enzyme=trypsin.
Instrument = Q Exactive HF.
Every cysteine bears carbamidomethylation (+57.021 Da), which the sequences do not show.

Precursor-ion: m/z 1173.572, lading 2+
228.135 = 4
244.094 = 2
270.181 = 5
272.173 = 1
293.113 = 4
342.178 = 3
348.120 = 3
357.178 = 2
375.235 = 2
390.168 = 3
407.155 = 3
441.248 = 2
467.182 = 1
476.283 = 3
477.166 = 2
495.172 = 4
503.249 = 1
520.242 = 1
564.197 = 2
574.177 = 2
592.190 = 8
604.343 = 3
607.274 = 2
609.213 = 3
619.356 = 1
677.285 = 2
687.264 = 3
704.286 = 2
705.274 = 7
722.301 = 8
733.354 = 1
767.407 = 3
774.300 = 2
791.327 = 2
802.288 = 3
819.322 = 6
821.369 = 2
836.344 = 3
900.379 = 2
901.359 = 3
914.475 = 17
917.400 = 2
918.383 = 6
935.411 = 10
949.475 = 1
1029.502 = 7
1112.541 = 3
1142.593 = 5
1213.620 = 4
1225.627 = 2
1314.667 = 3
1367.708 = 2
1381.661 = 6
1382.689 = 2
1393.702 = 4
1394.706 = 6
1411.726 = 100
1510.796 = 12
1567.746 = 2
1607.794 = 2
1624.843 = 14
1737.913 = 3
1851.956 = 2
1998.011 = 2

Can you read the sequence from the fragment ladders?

Neutral precursor mass: 2345.129 Da, from m/z 1173.572 at charge 2+.

Beginning at water plus a proton (19.018), read the y ions from the C-terminus:
y(n) 375.235: +356.217 = residues not identified by this step
y(n) 476.283: +101.048 = T
y(n) 604.343: +128.060 = Q
y(n) 767.407: +163.064 = Y
y(n) 914.475: +147.068 = F
y(n) 1029.502: +115.027 = D
y(n) 1142.593: +113.091 = L/I
y(n) 1213.620: +71.027 = A
y(n) 1314.667: +101.047 = T
y(n) 1411.726: +97.059 = P
y(n) 1510.796: +99.070 = V
y(n) 1624.843: +114.047 = N
y(n) 1737.913: +113.070 = L/I
y(n) 1851.956: +114.043 = N
The last y ion falls 494.18 short of MH+, which corresponds to residues not identified by this step

b ladder, read from the N-terminal end, beginning with a proton (1.007):
b(n) 495.172: +494.165 = residues not identified by this step
b(n) 609.213: +114.041 = N
b(n) 722.301: +113.088 = L/I
b(n) 836.344: +114.043 = N
b(n) 935.411: +99.067 = V

What the steps support is [gap 494.165]NLNVPTALDFYQT[gap 356.217]; they leave the rest open. Leu and Ile weigh the same, so both are written L.

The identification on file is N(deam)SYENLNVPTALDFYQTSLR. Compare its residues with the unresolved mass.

494.165 Da is N(deam)SYE, whose residues add up to 494.165.
356.217 Da is SLR, whose residues add up to 356.217.
The whole peptide comes to 2345.118 Da, against 2345.129 measured.

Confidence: 0.90
Fragment matches:
y12	1411.726
y7	914.475
y14	1624.843
y13	1510.796
b8	935.411
b5-17	592.190
b6	722.301
y8	1029.502
b6-17	705.274
y12-17	1394.706
b7-17	819.322
b8-17	918.383
y9	1142.593
int(YE)	293.113
y10	1213.620
y12-18	1393.702
b4	495.172
int(NL)	228.135
y6	767.407
y11	1314.667
int(YEN)	407.155
b7	836.344
y4	476.283
b3-18	348.120
y15	1737.913
y5	604.343
int(NLN)	342.178
b5	609.213
y3	375.235
y16	1851.956
b4-18	477.166
y14-17	1607.794
b6-18	704.286
b8-18	917.400
int(EN)	244.094
int(NLNV)	441.248
int(ENL)	357.178
int(YENL)	520.242
a4	467.182